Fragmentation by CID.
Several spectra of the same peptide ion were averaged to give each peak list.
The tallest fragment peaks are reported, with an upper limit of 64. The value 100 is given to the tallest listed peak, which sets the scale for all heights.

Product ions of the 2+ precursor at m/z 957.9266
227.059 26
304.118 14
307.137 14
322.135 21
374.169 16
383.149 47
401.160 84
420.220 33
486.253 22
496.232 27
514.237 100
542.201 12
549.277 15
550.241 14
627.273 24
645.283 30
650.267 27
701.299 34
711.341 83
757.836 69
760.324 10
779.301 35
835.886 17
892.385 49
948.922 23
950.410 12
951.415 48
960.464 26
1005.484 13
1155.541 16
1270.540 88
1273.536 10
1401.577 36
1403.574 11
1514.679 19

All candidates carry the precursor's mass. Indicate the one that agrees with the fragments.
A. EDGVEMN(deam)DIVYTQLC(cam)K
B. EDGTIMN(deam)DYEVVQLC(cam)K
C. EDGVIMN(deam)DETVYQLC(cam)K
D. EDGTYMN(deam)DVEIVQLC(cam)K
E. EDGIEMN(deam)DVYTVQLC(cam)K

Option C.

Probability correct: 0.99
Labelled peaks: 227.059 [b2-H2O] | 307.137 [y2] | 383.149 [b4-H2O] | 401.160 [b4] | 420.220 [y3] | 486.253 [a5] | 496.232 [b5-H2O] | 514.237 [b5] | 627.273 [b6-H2O] | 645.283 [b6] | 701.299 [y11++] | 711.341 [y5] | 757.836 [y12++] | 760.324 [b7] | 835.886 [y14++] | 948.922 [prec-H2O++] | 1155.541 [y9] | 1270.540 [y10] | 1401.577 [y11] | 1514.679 [y12]